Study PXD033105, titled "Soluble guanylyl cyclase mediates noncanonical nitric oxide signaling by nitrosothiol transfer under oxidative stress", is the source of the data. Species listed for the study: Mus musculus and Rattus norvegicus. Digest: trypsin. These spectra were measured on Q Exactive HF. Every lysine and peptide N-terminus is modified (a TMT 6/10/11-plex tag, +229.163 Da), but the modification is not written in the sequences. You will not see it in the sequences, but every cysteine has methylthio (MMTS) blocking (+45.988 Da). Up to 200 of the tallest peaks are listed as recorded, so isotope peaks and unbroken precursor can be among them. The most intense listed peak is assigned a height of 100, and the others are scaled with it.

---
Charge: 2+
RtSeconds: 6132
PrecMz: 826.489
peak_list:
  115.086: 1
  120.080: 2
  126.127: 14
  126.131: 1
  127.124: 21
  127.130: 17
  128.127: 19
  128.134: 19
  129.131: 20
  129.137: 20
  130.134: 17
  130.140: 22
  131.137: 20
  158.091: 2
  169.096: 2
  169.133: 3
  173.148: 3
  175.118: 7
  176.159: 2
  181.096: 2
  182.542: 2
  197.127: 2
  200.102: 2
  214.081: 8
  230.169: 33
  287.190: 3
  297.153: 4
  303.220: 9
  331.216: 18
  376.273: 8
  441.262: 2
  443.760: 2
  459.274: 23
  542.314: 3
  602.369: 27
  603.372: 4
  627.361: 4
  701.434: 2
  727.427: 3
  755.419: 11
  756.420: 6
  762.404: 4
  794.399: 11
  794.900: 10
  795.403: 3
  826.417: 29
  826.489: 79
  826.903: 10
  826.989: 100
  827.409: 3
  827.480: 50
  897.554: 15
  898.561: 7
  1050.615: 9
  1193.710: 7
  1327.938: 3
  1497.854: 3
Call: TQPAQPVVPEK
Confidence: 99%
Alternatives: none
Molecular formula: C69[13C]8H128N16[15N]2O21; Calculated mass: 1650.9711 Da; Matched intensity: 78%; Backbone bonds with an ion: 7 of 10
Fragment ions:
m/z 376.273: y1
m/z 602.369: y3
m/z 701.434: y4
m/z 897.554: y6
m/z 1193.710: y9
m/z 331.216: b1
m/z 459.274: b2
m/z 627.361: b4
m/z 755.419: b5
m/z 1050.615: b8
m/z 441.262: b2-H2O
m/z 303.220: a1
m/z 727.427: a5
m/z 826.489: precursor++
m/z 169.096: int PA
m/z 169.133: int PV-CO
m/z 197.127: int PV
m/z 200.102: int AQ
m/z 297.153: int QPA
m/z 230.169: cleaved tag
m/z 126.127: reporter
m/z 126.131: reporter
m/z 127.124: reporter
m/z 127.130: reporter
m/z 128.127: reporter
m/z 128.134: reporter
m/z 129.131: reporter
m/z 129.137: reporter
m/z 130.134: reporter
m/z 130.140: reporter
m/z 131.137: reporter
m/z 603.372: y3 M+1
m/z 756.420: b5 M+1
m/z 826.989: precursor++ M+1
m/z 898.561: y6 M+1